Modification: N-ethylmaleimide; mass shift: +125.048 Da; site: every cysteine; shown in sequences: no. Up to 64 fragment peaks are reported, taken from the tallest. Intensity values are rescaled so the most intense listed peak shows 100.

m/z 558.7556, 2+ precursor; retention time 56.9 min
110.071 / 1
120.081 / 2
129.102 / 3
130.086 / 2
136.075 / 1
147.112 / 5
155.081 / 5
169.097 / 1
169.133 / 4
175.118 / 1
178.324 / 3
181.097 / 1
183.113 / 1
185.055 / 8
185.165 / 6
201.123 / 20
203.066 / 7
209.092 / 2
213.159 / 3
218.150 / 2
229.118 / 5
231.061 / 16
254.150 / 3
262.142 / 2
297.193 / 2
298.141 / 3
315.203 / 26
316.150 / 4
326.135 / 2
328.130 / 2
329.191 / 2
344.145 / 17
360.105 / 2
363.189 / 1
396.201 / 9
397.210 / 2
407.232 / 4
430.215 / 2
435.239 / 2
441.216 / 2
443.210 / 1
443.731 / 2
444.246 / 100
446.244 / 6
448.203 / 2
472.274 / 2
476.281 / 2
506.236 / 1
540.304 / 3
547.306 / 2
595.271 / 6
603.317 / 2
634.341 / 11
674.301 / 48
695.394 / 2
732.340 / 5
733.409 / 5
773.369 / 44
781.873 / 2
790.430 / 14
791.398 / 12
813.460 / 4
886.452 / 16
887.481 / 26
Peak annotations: y_1 (147.112), y_2 (218.150), y_3 (315.203), y_4 (446.244), y_5 (674.301), y_6 (773.369), y_7 (886.452), y_7^2+ (443.731), b_2 (231.061), b_3 (344.145), b_4 (443.210), y_1-H2O (129.102), y_1-NH3 (130.086), y_2-NH3 (201.123), y_3-H2O (297.193), b_3-H2O (326.135), a_2 (203.066), a_3 (316.150), int PA (169.097), int LV-CO (185.165), int LV (213.159), int VC (328.130), int CM (360.105), int LVC (441.216)
Top candidate: DDLVCMPAK
Probability: 0.99
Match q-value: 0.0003
Measured neutral mass: 1115.497 Da
Order taken from the database: none
Likely co-fragmented peptide: DLPGVSALSEK (2+, m/z 558.30): b_2 (229.118), y_3 (363.189), y_5 (547.306), y_6 (634.341), y_7 (733.409), y_8 (790.430), y_9 (887.481)

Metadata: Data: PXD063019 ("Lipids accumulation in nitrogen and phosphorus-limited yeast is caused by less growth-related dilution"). Organisms in this study: Yarrowia lipolytica and Rhodotorula toruloides. Conditions of this sample: strain: IFO0880; material: cells; method: label-free data-dependent acquisition, Orbitrap Fusion Lumos. Digestion: trypsin. Fragmentation was done with HCD.